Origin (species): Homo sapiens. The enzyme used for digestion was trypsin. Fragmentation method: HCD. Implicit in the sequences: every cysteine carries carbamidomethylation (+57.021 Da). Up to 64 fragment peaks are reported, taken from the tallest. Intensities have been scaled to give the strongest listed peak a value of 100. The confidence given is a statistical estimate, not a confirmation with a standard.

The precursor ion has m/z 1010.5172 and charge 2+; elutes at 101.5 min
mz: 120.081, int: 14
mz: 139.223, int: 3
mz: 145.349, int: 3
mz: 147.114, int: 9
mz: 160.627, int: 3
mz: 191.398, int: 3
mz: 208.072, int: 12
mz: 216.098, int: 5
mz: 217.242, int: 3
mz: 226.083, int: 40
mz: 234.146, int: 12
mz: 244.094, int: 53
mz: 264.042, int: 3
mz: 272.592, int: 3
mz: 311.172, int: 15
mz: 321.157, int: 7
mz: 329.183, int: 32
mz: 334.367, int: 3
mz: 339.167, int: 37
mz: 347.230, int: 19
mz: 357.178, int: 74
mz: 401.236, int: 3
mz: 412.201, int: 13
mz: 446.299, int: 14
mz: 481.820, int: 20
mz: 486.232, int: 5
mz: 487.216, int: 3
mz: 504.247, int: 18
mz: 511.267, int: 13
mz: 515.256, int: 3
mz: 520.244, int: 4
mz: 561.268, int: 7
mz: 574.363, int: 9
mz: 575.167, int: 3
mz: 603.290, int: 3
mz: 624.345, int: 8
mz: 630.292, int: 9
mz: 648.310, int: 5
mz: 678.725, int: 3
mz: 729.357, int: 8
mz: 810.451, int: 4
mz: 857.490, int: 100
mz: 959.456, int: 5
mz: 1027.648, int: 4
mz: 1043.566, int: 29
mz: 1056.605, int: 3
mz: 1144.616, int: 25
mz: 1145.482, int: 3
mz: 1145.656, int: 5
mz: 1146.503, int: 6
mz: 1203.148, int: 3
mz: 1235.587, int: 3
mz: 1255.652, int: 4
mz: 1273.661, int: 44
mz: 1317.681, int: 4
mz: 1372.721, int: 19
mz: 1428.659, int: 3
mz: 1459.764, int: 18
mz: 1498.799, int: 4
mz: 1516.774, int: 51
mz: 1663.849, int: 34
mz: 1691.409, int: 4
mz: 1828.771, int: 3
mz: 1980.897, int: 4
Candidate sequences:
- [Acetyl]-NSLFGSVETWPWQVLSK [0.99]
Modified residues: acetylation on the N-terminus
Elemental formula: C95H138N22O27
Calculated monoisotopic mass: 2019.0102 Da
Explained intensity: 83%
Protein: Heme-binding protein 1 (HEBP1, Q9NRV9)
Order not fixed by the main ion series: N1-S2, P11-W12
Peak labels: 120.081 (imm. F); 147.114 (y1); 216.098 (a2); 226.083 (b2-H2O); 234.146 (y2); 244.094 (b2); 329.183 (a3); 339.167 (b3-H2O); 347.230 (y3); 357.178 (b3); 412.201 (internal PWQ); 446.299 (y4); 486.232 (b4-H2O); 487.216 (b4-NH3); 504.247 (b4); 511.267 (internal PWQV); 561.268 (b5); 574.363 (y5); 630.292 (b6-H2O); 729.357 (b7-H2O); 857.490 (y7); 959.456 (b9-H2O); 1043.566 (y8); 1144.616 (y9); 1146.503 (b10-NH3); 1255.652 (y10-H2O); 1273.661 (y10); 1372.721 (y11); 1428.659 (b12-H2O); 1459.764 (y12); 1516.774 (y13); 1663.849 (y14)